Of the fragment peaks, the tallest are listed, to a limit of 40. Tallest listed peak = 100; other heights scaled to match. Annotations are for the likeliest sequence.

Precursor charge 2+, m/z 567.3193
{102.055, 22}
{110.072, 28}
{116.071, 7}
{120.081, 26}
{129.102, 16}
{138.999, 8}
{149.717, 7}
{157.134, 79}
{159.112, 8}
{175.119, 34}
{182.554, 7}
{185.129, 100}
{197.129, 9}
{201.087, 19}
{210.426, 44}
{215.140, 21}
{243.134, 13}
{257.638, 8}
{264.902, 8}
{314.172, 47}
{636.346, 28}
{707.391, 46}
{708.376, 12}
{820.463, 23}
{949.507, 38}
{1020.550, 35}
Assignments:
175.119: y1 +R
636.346: y5
707.391: y6 +A
820.463: y7 +I
949.507: y8 +E
1020.550: y9 +A
185.129: b2 +LA
314.172: b3 +E
157.134: a2
201.087: AE internal
215.140: EI-CO internal
243.134: EI internal
102.055: imm E
Proposed sequence: LAEIAGQYLR - 50%; IAEIAGQYLR - 50%
I/L variants: identical fragment masses.

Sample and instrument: The sample was prepared from Cupriavidus necator H16. Sample details: strain: Re2058/pCB113 (derived from H16); material: promoter pull-down eluate from crude protein extract; medium: mineral salts medium with canola oil and urea; treatment: promoter DNA pull-down. The proteins underwent trypsin digestion. Acquisition instrument: Q Exactive HF. These are deconvoluted peaks, so an ion of higher charge, the precursor included, can appear at its 1+ m/z.